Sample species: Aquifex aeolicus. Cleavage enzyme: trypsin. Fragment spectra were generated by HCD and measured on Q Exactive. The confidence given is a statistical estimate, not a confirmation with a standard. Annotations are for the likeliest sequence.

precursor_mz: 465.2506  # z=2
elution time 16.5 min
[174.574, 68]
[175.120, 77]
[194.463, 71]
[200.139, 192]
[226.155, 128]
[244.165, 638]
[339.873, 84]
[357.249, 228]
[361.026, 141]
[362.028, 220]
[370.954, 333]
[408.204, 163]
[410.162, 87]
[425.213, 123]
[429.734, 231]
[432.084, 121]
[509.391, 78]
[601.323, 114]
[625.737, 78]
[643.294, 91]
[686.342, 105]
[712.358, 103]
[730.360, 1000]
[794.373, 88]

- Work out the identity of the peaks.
  730.36 y6
244.17 y2
429.73 y7++
357.25 y3
200.14 b2
226.16 y2-H2O
601.32 y5
686.34 b6
712.36 y6-H2O

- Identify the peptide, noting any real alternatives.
  AKEEDLPK (very strong, 99%)

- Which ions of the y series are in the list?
  y2, y3, y5, y6 and y7.

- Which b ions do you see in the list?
  b2 and b6.

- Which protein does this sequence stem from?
  N-acetyltransferase domain-containing protein (aq_1482, O67458), residues 14 to 21.

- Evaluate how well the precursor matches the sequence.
  The calculated value is m/z 465.2506, and the resulting error is +0.1 ppm.